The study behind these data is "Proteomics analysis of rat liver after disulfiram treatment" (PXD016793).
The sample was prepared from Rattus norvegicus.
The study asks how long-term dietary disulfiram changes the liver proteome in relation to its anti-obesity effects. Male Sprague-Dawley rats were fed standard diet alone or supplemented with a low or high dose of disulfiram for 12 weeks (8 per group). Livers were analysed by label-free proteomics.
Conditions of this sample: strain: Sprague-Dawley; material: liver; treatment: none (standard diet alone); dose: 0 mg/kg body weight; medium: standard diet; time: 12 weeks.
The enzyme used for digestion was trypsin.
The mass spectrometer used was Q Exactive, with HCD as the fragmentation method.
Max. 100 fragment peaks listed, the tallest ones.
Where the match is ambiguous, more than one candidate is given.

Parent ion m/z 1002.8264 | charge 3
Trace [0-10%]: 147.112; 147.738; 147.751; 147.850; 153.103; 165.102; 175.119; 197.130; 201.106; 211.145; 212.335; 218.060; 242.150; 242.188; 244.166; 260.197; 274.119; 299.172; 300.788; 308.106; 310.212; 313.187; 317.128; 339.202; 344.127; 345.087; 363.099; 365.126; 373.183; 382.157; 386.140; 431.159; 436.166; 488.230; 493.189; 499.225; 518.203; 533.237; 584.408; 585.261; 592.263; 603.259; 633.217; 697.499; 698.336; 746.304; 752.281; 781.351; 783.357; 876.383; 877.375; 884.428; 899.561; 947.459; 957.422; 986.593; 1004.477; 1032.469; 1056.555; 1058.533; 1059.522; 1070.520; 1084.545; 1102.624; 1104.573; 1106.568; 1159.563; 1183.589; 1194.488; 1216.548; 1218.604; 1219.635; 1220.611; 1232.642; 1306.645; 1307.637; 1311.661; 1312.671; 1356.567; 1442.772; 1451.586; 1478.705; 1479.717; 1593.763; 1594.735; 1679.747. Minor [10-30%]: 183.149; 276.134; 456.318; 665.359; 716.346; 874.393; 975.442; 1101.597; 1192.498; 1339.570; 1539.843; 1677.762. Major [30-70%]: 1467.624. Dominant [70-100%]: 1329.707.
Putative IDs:
#1 KTEEDLC[+57.0215]VGC[+57.0215]FQPIPMDSSDLKPVLK: 0.99
Modified residues: carbamidomethylation on C7 and carbamidomethylation on C10
Elemental formula: C130H212N32O43S3
Theoretical neutral mass: 3005.4548 Da
Intensity explained: 70%
Backbone bonds with an ion: 20 of 25
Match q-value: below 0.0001
Observed mass: 3005.457 Da
Order not fixed by the main ion series: K1-E4, S19-D20, P23-V24
Fragment ions: 147.112: y1 | 183.149: internal-PI-CO | 197.130: internal-PV | 211.145: internal-PI | 218.060: internal-GC[+57.0215] | 242.188: y2-H2O | 260.197: y2 | 276.134: internal-FQ | 308.106: internal-C[+57.0215]F | 310.212: internal-PVL | 317.128: internal-C[+57.0215]VG | 339.202: internal-QPI | 344.127: internal-PMD | 365.126: internal-GC[+57.0215]F | 431.159: internal-PMDS | 436.166: internal-C[+57.0215]FQ | 456.318: y4 | 488.230: b4 | 493.189: internal-GC[+57.0215]FQ | 584.408: y5 | 585.261: b5-H2O | 603.259: b5 | 633.217: internal-PMDSSD | 665.359: y12++ | 697.499: y6 | 698.336: b6-H2O | 716.346: b6 | 876.383: b7 | 899.561: y8 | 957.422: b8-H2O | 975.442: b8 | 986.593: y9 | 1004.477: a9 | 1032.469: b9 | 1101.597: y10 | 1192.498: b10 | 1232.642: y11 | 1312.671: y12-NH3 | 1329.707: y12 | 1339.570: b11 | 1442.772: y13 | 1467.624: b12 | 1539.843: y14 | 1677.762: b14
Likely interfering peptide: AIGAVPLIQGEYM[+15.9949]IPC[+57.0215]EK, 2+, precursor 1003.01. Ions: 242.150: b3 | 313.187: b4 | 533.237: y4 | 1593.763: y13